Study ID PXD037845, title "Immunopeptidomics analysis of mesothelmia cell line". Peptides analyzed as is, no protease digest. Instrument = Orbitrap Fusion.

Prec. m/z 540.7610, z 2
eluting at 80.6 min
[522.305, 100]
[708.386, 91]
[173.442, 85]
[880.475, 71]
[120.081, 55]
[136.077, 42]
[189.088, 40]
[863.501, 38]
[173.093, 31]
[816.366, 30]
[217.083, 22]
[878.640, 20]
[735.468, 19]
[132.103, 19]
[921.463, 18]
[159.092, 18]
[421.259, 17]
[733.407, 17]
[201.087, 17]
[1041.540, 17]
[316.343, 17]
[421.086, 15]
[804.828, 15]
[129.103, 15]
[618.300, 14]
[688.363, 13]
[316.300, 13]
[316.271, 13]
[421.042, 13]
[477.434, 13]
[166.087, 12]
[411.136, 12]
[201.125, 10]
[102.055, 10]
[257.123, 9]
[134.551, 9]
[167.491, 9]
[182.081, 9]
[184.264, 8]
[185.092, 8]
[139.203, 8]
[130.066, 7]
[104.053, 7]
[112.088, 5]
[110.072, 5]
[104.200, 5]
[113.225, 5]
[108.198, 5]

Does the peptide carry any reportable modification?
Yes, namely cyclisation to pyroglutamate on the N-terminus.

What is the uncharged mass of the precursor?
M = (m/z − 1.00728) × 2 = 1079.507 Da.

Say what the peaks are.
  166.09 y1 +F
  421.26 y3 +RV
  522.31 y4 +T
  708.39 y5 +W
  816.37 b7
  112.09 Imm-R-17
  120.08 Imm-F
  159.09 Imm-W

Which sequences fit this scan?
{"[Gln->pyro-Glu]-QSSSWTRVF": "99%"}

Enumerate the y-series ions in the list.
y1, y3, y4 and y5.

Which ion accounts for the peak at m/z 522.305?
m/z 522.305 corresponds to y4, i.e. the last 4 residues (TRVF), charge 1+.